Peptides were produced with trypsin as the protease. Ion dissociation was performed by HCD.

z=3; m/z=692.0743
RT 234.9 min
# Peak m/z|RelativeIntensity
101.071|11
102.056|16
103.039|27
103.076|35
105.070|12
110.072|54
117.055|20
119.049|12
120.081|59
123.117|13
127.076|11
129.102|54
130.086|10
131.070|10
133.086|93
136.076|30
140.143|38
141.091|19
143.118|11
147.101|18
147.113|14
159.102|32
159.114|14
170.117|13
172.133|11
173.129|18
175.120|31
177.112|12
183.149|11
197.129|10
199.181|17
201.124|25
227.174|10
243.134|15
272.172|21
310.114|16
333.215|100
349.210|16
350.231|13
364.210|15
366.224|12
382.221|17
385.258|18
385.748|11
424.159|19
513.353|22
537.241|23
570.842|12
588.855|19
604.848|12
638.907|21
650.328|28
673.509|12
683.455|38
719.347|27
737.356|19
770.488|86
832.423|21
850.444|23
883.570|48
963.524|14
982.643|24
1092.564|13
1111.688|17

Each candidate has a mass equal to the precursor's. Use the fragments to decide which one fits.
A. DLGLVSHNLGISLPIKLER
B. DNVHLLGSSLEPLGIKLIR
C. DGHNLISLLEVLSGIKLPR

The answer is C, DGHNLISLLEVLSGIKLPR.

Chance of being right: 99%
Fragment matches: 102.056 (E immonium), 110.072 (H immonium), 175.120 (y_1), 272.172 (y_2), 310.114 (b_3), 385.258 (y_3), 385.748 (y_7(2+)), 424.159 (b_4), 513.353 (y_4), 537.241 (b_5), 650.328 (b_6), 683.455 (y_6), 719.347 (b_7-H2O), 737.356 (b_7), 770.488 (y_7), 832.423 (b_8-H2O), 850.444 (b_8), 883.570 (y_8), 963.524 (b_9), 982.643 (y_9), 1092.564 (b_10), 1111.688 (y_10)